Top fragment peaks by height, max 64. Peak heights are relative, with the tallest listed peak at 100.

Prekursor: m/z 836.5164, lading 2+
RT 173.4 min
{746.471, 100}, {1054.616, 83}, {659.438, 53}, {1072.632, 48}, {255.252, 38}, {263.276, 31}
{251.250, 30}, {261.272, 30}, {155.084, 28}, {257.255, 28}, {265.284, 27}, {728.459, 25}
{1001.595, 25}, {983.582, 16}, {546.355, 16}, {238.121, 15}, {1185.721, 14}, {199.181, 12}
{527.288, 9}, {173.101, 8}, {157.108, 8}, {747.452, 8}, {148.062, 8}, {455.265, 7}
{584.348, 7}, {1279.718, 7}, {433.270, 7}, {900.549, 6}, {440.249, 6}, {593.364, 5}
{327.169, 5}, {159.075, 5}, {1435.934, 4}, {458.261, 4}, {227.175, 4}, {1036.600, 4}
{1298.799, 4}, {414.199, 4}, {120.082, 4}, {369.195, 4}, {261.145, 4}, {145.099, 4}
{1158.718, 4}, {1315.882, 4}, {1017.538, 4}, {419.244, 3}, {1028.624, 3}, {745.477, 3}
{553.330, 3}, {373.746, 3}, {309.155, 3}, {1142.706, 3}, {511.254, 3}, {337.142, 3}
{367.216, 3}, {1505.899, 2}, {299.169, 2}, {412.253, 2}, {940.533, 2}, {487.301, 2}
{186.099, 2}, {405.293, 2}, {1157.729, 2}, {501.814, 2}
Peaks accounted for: 148.062 [y1], 159.075 [internal GT], 199.181 [internal LL-CO], 227.175 [internal LL], 261.145 [y2], 327.169 [internal PGTA], 433.270 [b1], 440.249 [internal PGTAL], 546.355 [b2], 553.330 [internal PGTALI], 659.438 [b3], 728.459 [b4-H2O], 746.471 [b4], 900.549 [b6], 983.582 [b7-H2O], 1001.595 [b7], 1054.616 [b8-H2O], 1072.632 [b8], 1157.729 [a9], 1185.721 [b9], 1298.799 [b10]
Possible sequences:
#1 (+304.21)-QLLSPGTALILLE - high, 99%
PTMs: a TMTpro tag on the N-terminus | Chemical formula: C71[13C]7H135N15[15N]2O22 | Precursor mass error: +2.4 ppm | Backbone bonds with an ion: 11 of 12 | Stretches of unproven order: P5-G6

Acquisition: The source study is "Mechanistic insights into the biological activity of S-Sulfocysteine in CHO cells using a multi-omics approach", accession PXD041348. Sample organism: Cricetulus griseus. The sample: run type: fraction series; strain: CHO-K1 GS; material: cells; extract: tryptic peptides, high pH reversed-phase fraction; fraction: fraction 3. Digestion enzyme: trypsin. For these measurements the instrument was timsTOF Pro.